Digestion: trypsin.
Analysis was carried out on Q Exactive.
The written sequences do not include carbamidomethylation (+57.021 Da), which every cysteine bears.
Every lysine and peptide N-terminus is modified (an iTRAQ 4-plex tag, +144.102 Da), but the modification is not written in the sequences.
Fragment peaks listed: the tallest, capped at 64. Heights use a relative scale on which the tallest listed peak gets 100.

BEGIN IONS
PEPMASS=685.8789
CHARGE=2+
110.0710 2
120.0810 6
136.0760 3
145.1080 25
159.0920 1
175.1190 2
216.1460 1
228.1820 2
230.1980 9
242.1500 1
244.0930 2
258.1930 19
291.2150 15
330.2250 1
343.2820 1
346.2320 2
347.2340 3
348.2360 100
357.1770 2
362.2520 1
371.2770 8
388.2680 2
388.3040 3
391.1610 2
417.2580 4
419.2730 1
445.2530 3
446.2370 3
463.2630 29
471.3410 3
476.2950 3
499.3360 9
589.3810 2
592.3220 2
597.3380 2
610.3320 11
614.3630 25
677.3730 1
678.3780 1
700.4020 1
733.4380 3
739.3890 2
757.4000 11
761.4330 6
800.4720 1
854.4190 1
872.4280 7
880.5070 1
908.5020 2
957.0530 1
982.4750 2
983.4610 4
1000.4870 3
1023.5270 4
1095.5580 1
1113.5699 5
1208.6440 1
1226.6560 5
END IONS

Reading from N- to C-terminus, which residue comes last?
That is lysine (K).

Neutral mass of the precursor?
Result 1369.743 Da; calc: (m/z − 1.00728) × 2.

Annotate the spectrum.
120.08 -> immonium F; 145.11 -> intact tag; 230.20 -> a1; 242.15 -> int LQ; 244.09 -> int QD; 258.19 -> b1; 291.22 -> y1; 330.23 -> y2-H2O; 343.28 -> a2; 348.24 -> y2; 357.18 -> int LQD; 371.28 -> b2; 391.16 -> int QDF; 445.25 -> y3-H2O; 446.24 -> y3-NH3; 463.26 -> y3; 471.34 -> a3; 499.34 -> b3; 592.32 -> y4-H2O; 597.34 -> b4-NH3; 610.33 -> y4; 614.36 -> b4; 677.37 -> prec-NH3²⁺; 733.44 -> a5; 757.40 -> y5; 761.43 -> b5; 854.42 -> y6-H2O; 872.43 -> y6; 880.51 -> a6; 908.50 -> b6; 982.48 -> y7-H2O; 983.46 -> y7-NH3; 1000.49 -> y7; 1023.53 -> b7; 1095.56 -> y8-H2O; 1113.57 -> y8

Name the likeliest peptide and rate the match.
LLQDFFN[Deamidated]GK
Match confidence: confident, 99%
Other candidates: -

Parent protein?
Heat shock cognate 71 kDa protein (Hspa8, P63017), residues 349 to 357 (shared; other genes: 2).

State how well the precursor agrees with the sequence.
Calculated m/z: 685.8815; error: -3.9 ppm.

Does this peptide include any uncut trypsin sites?
Zero missed sites.